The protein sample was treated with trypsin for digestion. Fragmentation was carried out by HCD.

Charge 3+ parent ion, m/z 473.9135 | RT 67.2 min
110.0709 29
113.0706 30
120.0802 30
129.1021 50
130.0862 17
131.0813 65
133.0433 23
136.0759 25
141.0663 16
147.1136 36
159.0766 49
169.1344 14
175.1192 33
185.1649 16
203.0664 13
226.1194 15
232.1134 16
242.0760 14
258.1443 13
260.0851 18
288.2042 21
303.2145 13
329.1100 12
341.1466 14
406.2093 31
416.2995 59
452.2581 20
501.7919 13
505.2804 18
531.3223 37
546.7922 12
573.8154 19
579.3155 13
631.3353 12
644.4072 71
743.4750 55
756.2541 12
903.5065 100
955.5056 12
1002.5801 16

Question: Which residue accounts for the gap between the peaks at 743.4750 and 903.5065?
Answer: For a gap of 160.0315, the match is cysteine (C) with carbamidomethylation, with residue mass 160.0306.

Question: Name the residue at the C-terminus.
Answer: K (lysine).

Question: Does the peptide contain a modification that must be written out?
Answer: Yes; carbamidomethylation on C7.

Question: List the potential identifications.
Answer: {"ASDGSVC[+57.0215]VLDLRK": "99%"}

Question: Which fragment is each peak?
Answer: 129.1021 is y1-H2O+, 130.0862 is y1-NH3+, 131.0813 is a2+, 133.0433 is C(cam) immonium, 141.0663 is b2-H2O+, 147.1136 is y1+, 159.0766 is b2+, 203.0664 is SD internal, 303.2145 is y2+, 416.2995 is y3+, 452.2581 is y7++, 501.7919 is y8++, 531.3223 is y4+, 573.8154 is y10++, 631.3353 is y11++, 644.4072 is y5+, 743.4750 is y6+, 903.5065 is y7+, 1002.5801 is y8+